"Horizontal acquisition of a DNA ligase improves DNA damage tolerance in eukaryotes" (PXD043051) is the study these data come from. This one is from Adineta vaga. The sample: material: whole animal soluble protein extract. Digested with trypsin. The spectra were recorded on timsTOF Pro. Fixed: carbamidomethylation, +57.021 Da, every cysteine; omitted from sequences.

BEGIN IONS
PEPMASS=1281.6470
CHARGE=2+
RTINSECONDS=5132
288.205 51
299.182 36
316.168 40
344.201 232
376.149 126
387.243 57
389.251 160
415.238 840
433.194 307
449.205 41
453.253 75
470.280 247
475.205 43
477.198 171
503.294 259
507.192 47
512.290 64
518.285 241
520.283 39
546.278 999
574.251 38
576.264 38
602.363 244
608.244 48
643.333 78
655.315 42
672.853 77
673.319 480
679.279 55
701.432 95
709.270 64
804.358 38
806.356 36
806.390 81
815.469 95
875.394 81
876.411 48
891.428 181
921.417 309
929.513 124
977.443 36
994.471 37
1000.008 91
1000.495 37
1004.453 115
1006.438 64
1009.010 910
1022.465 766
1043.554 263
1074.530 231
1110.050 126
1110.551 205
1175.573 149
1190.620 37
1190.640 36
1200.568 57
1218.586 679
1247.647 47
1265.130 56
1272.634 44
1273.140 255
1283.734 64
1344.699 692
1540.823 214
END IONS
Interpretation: VIMAMPYDTPVPGFNNNVVNTLR (confidence 0.99)
Mods: none | Formula: C114H180N30O33S2 | Mass error: +0.9 ppm | Matched intensity: 85% | Bonds covered: 19 of 22 | Stretches of unproven order: V1-I2, P10-V11, L22-R23
Assigned peaks:
- 288.21: y2
- 389.25: y3
- 503.29: y4
- 602.36: y5
- 701.43: y6
- 815.47: y7
- 929.51: y8
- 1043.55: y9
- 1190.62: y10
- 1247.65: y11
- 1344.70: y12
- 672.85: y12++
- 1540.82: y14
- 1009.01: y18++
- 1074.53: y19++
- 1110.05: y20++
- 1175.57: y21++
- 344.20: b3
- 415.24: b4
- 546.28: b5
- 643.33: b6
- 806.39: b7
- 921.42: b8
- 1022.47: b9
- 1218.59: b11
- 1000.01: y18-H2O++
- 1000.50: y18-NH3++
- 1004.45: b9-H2O
- 1200.57: b11-H2O
- 387.24: a4
- 518.29: a5
- 994.47: a9
- 1272.63: parent-H2O++
- 1273.14: parent-NH3++
- 316.17: int. IMA
- 376.15: int. PYD
- 477.20: int. PYDT
- 507.19: int. MPYD
- 574.25: int. PYDTP
- 673.32: int. PYDTPV
- 1110.55: y20++ M+1